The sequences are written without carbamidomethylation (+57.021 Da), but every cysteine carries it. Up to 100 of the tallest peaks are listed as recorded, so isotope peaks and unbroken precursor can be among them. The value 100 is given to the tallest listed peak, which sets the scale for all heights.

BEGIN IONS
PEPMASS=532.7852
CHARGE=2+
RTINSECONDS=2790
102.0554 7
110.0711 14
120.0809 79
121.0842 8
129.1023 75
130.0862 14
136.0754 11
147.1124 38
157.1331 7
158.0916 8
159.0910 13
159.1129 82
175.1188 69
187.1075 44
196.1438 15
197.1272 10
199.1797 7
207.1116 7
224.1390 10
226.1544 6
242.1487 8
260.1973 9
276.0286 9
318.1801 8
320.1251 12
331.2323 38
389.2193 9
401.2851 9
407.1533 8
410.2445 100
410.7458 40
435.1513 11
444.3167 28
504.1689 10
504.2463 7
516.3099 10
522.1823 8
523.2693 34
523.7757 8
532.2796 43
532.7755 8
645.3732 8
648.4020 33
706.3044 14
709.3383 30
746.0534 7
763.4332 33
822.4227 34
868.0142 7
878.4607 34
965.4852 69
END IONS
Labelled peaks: 147.1124 -> y1, 260.1973 -> y2, 331.2323 -> y3, 444.3167 -> y4, 648.4020 -> y6, 763.4332 -> y7, 878.4607 -> y8, 965.4852 -> y9, 187.1075 -> b2, 129.1023 -> y1-18, 130.0862 -> y1-17, 159.1129 -> a2, 318.1801 -> int GFI, 320.1251 -> int DGF, 389.2193 -> int GFIA, 435.1513 -> int DDGF, 120.0809 -> imm(F), 121.0842 -> imm(F) iso1
Rank 1: VSDDGFIAIK (99%)
Formula: C48H77N11O16 | Calculated mass: 1063.5550 Da | Precursor error: +0.8 ppm | Matched intensity: 52% | Bond coverage: 8 of 9 | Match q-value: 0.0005 | Protein's organism: Homo sapiens | Measured neutral mass: 1063.556 Da

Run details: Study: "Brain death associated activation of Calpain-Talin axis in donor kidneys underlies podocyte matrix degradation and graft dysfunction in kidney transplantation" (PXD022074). The sample was prepared from Homo sapiens. Conditions of this sample: run type: fraction series; material: kidney cortex biopsy, pooled; fraction: gel slice 12. Proteolytic enzyme: trypsin. Spectrometer: Q Exactive HF.